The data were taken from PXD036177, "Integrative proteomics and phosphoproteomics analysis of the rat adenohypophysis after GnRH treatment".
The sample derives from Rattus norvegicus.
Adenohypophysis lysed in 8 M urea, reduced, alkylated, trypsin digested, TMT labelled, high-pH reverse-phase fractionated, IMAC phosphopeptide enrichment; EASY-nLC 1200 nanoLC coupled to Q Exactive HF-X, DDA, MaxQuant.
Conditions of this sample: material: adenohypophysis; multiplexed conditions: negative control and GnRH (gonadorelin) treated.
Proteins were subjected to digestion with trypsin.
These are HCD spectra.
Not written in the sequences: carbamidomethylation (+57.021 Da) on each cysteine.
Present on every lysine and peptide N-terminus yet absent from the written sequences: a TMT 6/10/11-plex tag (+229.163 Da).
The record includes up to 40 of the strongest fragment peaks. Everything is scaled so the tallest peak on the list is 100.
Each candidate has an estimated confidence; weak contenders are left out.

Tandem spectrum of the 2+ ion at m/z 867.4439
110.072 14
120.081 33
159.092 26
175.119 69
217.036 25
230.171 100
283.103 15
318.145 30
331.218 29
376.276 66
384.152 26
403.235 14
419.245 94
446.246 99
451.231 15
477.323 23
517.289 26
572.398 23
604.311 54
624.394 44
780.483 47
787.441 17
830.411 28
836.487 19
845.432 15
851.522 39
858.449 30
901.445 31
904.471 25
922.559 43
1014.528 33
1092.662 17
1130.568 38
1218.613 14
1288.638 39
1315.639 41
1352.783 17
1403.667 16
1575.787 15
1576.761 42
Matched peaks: 175.119 -> y1 +R, 419.245 -> y3 +IM, 904.471 -> y7, 1130.568 -> y9 +PE, 1288.638 -> y11 +AS, 1403.667 -> y12 +D, 331.218 -> b1 +T, 446.246 -> b2 +D, 604.311 -> b4 +AS, 830.411 -> b6 +PE, 901.445 -> b7 +A, 1014.528 -> b8 +L, 1315.639 -> b10 +WD, 159.092 -> W immonium, 230.171 -> intact tag
Likeliest peptide: TDASPEALWDIMR [firm]
Monoisotopic mass: 1732.8657 Da; Precursor mass error: +4.3 ppm; Explained intensity: 52%; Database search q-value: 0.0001; Protein: tRNA (guanine(26)-N(2))-dimethyltransferase (Trmt1, A0A140UHW6); Protein's organism: Rattus norvegicus; Order taken from the database: A3-S4, P5-E6, W9-D10, I11-M12